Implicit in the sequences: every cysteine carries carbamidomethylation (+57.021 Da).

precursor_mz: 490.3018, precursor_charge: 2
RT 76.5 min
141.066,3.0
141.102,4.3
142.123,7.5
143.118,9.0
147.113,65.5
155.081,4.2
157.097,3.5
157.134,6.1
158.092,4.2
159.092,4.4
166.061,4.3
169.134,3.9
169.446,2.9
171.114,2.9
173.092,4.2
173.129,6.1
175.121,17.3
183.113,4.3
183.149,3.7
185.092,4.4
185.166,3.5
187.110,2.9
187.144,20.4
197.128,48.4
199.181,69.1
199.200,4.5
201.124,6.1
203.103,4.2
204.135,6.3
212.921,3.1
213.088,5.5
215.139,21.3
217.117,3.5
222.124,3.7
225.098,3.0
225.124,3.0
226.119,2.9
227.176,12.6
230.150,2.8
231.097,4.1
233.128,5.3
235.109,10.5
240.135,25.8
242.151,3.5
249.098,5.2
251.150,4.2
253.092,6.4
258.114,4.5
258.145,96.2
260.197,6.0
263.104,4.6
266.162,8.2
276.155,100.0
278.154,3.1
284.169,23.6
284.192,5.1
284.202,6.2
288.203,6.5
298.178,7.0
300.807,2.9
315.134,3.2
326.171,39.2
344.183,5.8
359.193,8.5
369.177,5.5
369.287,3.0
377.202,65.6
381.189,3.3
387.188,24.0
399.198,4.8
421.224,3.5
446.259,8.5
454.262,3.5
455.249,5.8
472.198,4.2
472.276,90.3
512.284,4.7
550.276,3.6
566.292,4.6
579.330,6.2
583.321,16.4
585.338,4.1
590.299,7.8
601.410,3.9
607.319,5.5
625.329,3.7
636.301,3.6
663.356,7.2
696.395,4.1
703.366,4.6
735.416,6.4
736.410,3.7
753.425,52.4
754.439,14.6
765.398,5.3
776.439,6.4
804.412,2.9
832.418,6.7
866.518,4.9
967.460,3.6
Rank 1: LIGLALDHK
Estimated confidence: secure, 99%
Also possible: -
Mods: none
Molecular formula: C45H78N12O12
Monoisotopic mass: 978.5862 Da
Precursor error: +2.9 ppm
Matched intensity: 24%
Bond coverage: 8 of 8
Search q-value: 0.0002
Source protein: Solute carrier family 43, member 1 (Slc43a1, A0A8I6A4J7)
Measured neutral mass: 978.589 Da
Fragment matches: 147.113: y1 | 284.169: y2 | 399.198: y3 | 512.284: y4 | 583.321: y5 | 696.395: y6 | 753.425: y7 | 866.518: y8 | 227.176: b2 | 284.192: b3 | 266.162: y2-H2O | 381.189: y3-H2O | 566.292: y5-NH3 | 735.416: y7-H2O | 736.410: y7-NH3 | 199.181: a2 | 242.151: internal GLA

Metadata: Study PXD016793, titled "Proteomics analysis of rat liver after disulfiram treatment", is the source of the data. The material is from Rattus norvegicus. Sample details: strain: Sprague-Dawley; material: liver; treatment: none (standard diet alone); dose: 0 mg/kg body weight; medium: standard diet; time: 12 weeks. The protease used was trypsin. The peptide ions were fragmented by HCD; the mass spectrometer was Q Exactive.